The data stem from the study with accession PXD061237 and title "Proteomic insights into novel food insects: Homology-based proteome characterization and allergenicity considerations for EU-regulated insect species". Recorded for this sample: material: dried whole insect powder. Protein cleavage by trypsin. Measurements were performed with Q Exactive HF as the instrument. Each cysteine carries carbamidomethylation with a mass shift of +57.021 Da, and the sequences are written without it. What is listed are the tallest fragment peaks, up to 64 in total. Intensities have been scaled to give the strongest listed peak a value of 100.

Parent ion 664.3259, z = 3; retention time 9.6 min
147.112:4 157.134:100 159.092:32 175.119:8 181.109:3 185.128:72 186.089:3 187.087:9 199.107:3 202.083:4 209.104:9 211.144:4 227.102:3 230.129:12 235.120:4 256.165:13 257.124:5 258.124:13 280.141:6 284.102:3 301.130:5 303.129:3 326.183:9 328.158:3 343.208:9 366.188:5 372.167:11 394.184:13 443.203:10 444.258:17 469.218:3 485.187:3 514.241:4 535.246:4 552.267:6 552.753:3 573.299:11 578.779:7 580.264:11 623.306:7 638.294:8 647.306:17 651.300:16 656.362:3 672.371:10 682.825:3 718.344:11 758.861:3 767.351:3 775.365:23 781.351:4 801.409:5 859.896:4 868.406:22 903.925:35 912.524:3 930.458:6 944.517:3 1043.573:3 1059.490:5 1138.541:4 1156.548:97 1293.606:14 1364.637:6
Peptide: ALAWNAAHPEEEVETPAR, probability 99%
Modifications: none
Elemental formula: C87H131N25O29
Calculated mass: 1989.9545 Da
Precursor error: +0.7 ppm
Bond coverage: 15 of 17
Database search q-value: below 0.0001
From protein: Endocuticle structural glycoprotein Abd-1 (Abd-1, A0A222NTA5)
Marked peaks: 157.134 a2; 1156.548 y10; 185.128 b2; 903.925 y16++; 159.092 immonium W; 775.365 y14++; 868.406 y15++; 444.258 y4; 647.306 y11++; 651.300 b12-H2O++; 1293.606 y11; 258.124 internal AW; 256.165 b3; 394.184 internal NAAH; 230.129 internal AW-CO; 718.344 y13++; 372.167 internal AWN; 573.299 y5; 443.203 internal AWNA; 672.371 y6; 343.208 y3; 326.183 y3-NH3; 209.104 internal AH; 175.119 y1; 578.779 y10++; 280.141 internal AAH; 930.458 y8; 1364.637 y12; 1059.490 y9; 301.130 internal WN; 801.409 y7; 257.124 internal NAA; 1138.541 y10-H2O; 859.896 y15-NH3++; 235.120 internal HP; 199.107 internal TP; 485.187 internal PEEE; 682.825 y12++; 186.089 internal NA; 181.109 internal AH-CO; 227.102 internal PE